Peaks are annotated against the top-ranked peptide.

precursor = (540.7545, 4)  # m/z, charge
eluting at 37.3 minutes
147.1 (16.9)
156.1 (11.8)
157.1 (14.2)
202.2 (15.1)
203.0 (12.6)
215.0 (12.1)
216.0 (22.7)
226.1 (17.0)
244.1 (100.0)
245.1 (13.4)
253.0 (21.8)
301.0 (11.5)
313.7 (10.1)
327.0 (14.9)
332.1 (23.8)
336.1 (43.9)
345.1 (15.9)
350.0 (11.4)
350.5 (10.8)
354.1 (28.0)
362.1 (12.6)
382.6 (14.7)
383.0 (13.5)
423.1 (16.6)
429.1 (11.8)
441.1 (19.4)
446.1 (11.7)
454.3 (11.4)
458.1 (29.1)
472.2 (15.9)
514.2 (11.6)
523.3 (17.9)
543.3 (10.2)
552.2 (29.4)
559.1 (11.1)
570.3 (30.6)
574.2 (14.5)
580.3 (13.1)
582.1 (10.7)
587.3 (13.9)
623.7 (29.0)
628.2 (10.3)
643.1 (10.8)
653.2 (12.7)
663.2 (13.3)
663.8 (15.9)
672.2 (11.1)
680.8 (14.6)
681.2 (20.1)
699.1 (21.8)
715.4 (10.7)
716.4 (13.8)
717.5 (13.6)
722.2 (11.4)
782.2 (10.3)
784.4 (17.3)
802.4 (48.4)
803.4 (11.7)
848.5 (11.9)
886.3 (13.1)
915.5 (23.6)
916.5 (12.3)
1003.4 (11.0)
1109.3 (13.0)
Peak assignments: 147.1 = y1 | 226.1 = y2-18 | 244.1 = y2 | 336.1 = b3-18 | 345.1 = y3 | 350.0 = b6^2 | 354.1 = b3 | 423.1 = b4-18 | 441.1 = b4 | 552.2 = b5-18 | 559.1 = b10^2 | 570.3 = b5 or y5-17 | 580.3 = y10^2 | 587.3 = y5 | 623.7 = y11^2 or b11^2 | 680.8 = y12^2 | 699.1 = b6 | 715.4 = y6 | 782.2 = b7-18 | 784.4 = y7-18 | 802.4 = y7 | 803.4 = y7+i | 886.3 = a8 | 915.5 = y8 | 916.5 = y8+i
Peptide: TDHSEETNSDELSKELTPK - high, 99%
Modified residues: none
Precursor neutral mass: 2158.989 Da
Cleavage: one end was not made by the enzyme
Order taken from the database: T1-H3, N8-S9, E15-L16

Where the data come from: Proteolytic enzyme: trypsin. Precursor fragmentation: HCD. MS2 resolution: low (0.5 m/z tolerance).